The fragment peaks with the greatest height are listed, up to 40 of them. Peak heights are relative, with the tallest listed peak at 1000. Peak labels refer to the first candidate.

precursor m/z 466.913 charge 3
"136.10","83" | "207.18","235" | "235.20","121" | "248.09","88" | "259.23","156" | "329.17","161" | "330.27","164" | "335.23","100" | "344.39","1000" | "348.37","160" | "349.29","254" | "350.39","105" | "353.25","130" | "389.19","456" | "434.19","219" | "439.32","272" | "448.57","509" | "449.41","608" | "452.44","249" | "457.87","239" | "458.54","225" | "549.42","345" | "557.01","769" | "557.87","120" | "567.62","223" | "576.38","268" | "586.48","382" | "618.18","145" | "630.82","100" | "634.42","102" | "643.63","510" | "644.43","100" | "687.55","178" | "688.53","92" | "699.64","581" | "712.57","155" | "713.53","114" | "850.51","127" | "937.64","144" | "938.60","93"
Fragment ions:
m/z 136.10: immonium Y
m/z 248.09: y2
m/z 259.23: a2
m/z 344.39: b5++
m/z 349.29: y3
m/z 549.42: y5
m/z 557.01: y9++
m/z 567.62: b9-H2O++
m/z 576.38: b9++
m/z 630.82: y10++
m/z 687.55: b5
m/z 688.53: b5 M+1
m/z 712.57: y6
m/z 850.51: b6
m/z 937.64: b7
m/z 938.60: b7 M+1
Best candidate: (+26)-IFREDYSITTK, 75%
Measured neutral mass: 1397.717 Da

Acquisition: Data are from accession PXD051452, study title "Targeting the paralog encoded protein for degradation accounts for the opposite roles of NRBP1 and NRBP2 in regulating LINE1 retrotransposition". The sample was obtained from Homo sapiens. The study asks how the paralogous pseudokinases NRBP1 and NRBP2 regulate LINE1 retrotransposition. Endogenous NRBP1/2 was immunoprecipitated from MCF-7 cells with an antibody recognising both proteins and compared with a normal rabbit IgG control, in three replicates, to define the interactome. Conditions of this sample: strain: MCF-7; material: cells; extract: immunoprecipitate, in-gel trypsin digest. Protease used: trypsin. MS2 resolution: low (0.5 m/z tolerance).